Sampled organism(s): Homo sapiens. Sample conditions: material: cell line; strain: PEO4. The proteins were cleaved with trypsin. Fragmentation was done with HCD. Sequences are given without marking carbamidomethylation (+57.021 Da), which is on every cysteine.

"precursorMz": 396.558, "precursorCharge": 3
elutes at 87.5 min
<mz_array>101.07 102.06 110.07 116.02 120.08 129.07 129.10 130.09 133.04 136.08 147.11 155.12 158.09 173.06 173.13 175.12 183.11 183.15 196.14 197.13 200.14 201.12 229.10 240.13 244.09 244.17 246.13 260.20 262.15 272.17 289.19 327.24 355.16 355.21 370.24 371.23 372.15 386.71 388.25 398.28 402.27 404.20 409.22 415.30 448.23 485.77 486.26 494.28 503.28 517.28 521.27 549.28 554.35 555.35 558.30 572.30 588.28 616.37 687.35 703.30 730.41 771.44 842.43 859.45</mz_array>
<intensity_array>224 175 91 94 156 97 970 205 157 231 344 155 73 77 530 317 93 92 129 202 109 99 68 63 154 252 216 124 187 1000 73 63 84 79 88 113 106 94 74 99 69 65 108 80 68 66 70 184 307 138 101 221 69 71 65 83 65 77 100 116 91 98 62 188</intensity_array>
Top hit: TVKENLDQLK
Match confidence: very strong
Other candidates: none found
Calculated monoisotopic mass: 1186.6558 Da
Protein match: Interferon-induced helicase C domain-containing protein 1 (IFIH1, Q9BYX4)
Residues: 520-529
Organism: Homo sapiens
Order taken from the database: T1-V2
Fragment annotation: 101.07 = imm(Q), 102.06 = imm(E), 129.10 = y1-H2O, 130.09 = y1-NH3, 147.11 = y1, 173.13 = a2, 183.11 = b2-H2O, 201.12 = b2, 260.20 = y2, 370.24 = y3-H2O, 371.23 = y3-NH3, 388.25 = y3, 485.77 = y8-NH3(2+), 486.26 = y4-NH3, 494.28 = y8(2+), 503.28 = y4, 572.30 = b5, 616.37 = y5, 730.41 = y6, 842.43 = y7-NH3, 859.45 = y7